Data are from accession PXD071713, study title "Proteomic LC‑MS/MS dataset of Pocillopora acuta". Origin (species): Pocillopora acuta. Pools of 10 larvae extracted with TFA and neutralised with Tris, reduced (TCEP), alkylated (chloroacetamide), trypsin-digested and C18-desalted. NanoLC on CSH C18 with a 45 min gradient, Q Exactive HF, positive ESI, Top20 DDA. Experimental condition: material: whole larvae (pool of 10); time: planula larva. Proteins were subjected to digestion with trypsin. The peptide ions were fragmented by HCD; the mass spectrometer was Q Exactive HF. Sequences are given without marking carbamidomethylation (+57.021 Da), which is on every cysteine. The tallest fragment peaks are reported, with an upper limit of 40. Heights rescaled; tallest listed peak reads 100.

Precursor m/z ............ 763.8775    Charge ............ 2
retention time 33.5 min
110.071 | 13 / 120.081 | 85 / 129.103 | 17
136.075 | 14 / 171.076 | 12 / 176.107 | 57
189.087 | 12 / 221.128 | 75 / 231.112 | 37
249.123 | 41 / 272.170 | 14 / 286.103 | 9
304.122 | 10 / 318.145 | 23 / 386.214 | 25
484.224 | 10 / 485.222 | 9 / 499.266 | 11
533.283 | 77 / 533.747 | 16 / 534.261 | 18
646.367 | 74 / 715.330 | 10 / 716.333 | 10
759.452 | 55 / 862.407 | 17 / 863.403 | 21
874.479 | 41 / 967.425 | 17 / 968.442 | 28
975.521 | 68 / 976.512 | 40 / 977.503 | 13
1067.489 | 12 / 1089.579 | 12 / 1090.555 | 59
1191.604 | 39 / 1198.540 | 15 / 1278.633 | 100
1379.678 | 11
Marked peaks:
y2 +RP: 272.170
y3 +N: 386.214
y4 +F: 533.283
y5 +I: 646.367
y6 +I: 759.452
y7 +D: 874.479
y8 +T: 975.521
y9 +D: 1090.555
y10 +T: 1191.604
y11 +S: 1278.633
y12 +T: 1379.678
b2 +FT: 249.123
b2-H2O: 231.112
b3-H2O: 318.145
a2: 221.128
internal TS-H2O: 171.076
internal TS: 189.087
Imm-F: 120.081
Best hit: FTSTDTDIIFNRP
Assignment confidence: 99%
Also possible: -
PTMs: none; Elemental formula: C68H103N17O23; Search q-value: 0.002; Source protein: Tubulin polymerization-promoting protein family member 3 (pdam_00015418, A0A3M6TDR5); Protein positions: 46-58; Cleavage: one end was not made by the enzyme; Residues the ladder does not order: R12-P13